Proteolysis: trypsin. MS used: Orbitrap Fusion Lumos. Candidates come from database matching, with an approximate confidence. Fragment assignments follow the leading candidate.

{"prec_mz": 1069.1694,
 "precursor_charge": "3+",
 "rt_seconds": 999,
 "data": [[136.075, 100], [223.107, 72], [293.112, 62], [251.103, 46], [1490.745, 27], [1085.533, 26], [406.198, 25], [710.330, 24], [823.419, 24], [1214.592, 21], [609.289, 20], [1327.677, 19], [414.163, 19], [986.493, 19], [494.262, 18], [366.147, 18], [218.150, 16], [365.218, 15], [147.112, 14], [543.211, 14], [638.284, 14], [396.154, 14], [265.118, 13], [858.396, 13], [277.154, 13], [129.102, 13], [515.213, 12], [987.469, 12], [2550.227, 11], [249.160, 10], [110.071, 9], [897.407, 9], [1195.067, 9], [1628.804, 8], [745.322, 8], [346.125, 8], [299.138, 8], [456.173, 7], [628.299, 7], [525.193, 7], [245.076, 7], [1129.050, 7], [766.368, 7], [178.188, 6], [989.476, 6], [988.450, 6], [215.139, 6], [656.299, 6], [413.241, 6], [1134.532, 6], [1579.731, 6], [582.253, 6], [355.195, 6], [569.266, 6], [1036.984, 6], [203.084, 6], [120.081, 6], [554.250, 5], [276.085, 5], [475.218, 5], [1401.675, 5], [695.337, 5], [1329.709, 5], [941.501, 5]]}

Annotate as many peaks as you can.
147.112 -> y1 +K, 218.150 -> y2 +A, 365.218 -> y3 +F, 494.262 -> y4 +E, 609.289 -> y5 +D, 710.330 -> y6 +T, 823.419 -> y7 +L, 986.493 -> y8 +Y, 1085.533 -> y9 +V, 1214.592 -> y10 +E, 1327.677 -> y11 +L, 1490.745 -> y12 +Y, 2550.227 -> y21, 251.103 -> b2 +SY, 414.163 -> b3 +Y, 543.211 -> b4 +E, 656.299 -> b5 +L, 1134.532 -> b9, 858.396 -> b14 2+, 129.102 -> y1-H2O, 396.154 -> b3-H2O, 525.193 -> b4-H2O, 638.284 -> b5-H2O, 987.469 -> b16-H2O 2+, 223.107 -> a2, 515.213 -> a4, 628.299 -> a5, 203.084 -> int(MA), 215.139 -> int(LT), 245.076 -> int(DE), 249.160 -> int(LY-CO), 265.118 -> int(YE-CO), 277.154 -> int(LY), 293.112 -> int(YE), 346.125 -> int(TDE), 366.147 -> int(YMA), 406.198 -> int(YEL), 456.173 -> int(YYE), 110.071 -> Imm-H, 120.081 -> Imm-F, 136.075 -> Imm-Y

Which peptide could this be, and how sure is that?
SYYELYMAISDELHYLEVYLTDEFAK
Certainty: 0.99
Not ruled out: none found

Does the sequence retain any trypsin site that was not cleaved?
There are none.